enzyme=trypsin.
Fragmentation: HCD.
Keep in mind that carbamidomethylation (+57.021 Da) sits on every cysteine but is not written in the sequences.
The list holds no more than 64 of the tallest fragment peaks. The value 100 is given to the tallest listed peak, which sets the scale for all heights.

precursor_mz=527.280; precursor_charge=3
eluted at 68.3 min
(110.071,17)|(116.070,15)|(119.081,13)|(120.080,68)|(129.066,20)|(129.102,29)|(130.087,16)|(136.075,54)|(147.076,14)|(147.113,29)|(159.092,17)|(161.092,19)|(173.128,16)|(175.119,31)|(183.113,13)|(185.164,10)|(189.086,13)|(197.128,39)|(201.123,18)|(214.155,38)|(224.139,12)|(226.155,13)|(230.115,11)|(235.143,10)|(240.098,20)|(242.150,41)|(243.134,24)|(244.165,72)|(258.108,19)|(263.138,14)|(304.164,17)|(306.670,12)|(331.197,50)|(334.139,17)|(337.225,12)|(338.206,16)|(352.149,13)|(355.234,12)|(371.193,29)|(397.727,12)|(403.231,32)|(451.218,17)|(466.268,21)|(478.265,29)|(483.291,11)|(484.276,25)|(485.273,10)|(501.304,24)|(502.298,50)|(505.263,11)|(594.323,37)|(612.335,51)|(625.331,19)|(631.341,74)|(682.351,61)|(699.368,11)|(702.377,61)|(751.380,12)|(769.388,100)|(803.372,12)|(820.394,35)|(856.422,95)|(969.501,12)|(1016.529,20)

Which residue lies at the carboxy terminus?
Arginine, written R.

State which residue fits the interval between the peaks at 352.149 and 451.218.
A residue mass of 99.068, that of valine (V), matches the observed gap of 99.069.

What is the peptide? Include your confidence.
STYVLSNLAEVVER - secure

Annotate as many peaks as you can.
631.341 y5; 702.377 y6; 136.075 immonium Y; 502.298 y4; 403.231 y3; 175.119 y1; 1016.529 y9; 161.092 a2; 304.164 y2; 451.218 b4; 334.139 b3-H2O; 189.086 b2; 352.149 b3; 485.273 y4-NH3
Probably co-isolated: QIIEQLSSGFFSPK, 3+, precursor 527.61. Ions: 147.113 y1; 242.150 b2; 244.165 y2; 331.197 y3; 355.234 b3; 478.265 y4; 484.276 b4; 612.335 b5; 625.331 y5; 682.351 y6; 769.388 y7; 856.422 y8; 969.501 y9